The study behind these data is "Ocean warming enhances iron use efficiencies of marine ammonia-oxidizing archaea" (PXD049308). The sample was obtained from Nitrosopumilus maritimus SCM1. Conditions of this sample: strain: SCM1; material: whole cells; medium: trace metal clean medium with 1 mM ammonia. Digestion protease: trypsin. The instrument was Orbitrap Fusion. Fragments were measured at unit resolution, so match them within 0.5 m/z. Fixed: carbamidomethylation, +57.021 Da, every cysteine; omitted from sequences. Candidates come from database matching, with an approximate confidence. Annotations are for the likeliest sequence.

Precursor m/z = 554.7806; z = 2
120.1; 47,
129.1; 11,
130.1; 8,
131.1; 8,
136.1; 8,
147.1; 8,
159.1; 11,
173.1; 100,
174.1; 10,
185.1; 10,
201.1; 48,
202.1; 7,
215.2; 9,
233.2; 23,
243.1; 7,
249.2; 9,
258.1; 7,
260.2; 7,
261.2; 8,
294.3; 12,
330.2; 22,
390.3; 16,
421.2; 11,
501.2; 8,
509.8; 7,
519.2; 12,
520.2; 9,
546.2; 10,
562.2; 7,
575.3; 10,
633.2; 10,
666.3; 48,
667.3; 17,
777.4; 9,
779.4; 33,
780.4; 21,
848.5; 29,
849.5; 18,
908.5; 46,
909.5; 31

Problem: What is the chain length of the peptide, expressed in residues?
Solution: 9 amino acid residues.

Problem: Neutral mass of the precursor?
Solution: 1107.547 Da, i.e. (m/z − 1.00728) × 2.

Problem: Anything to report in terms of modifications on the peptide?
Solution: Negative.

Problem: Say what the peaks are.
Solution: 120.1 -> Imm-F, 129.1 -> y1-H2O, 147.1 -> y1, 173.1 -> a2, 201.1 -> b2, 258.1 -> y2-H2O, 260.2 -> y4²⁺, 330.2 -> b3, 390.3 -> y3, 501.2 -> y4-H2O, 519.2 -> y4, 562.2 -> a5, 666.3 -> y5, 667.3 -> y5 M+1, 779.4 -> y6, 780.4 -> y6 M+1, 908.5 -> y7, 909.5 -> y7 M+1

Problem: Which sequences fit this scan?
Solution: SLELFENEK (0.99)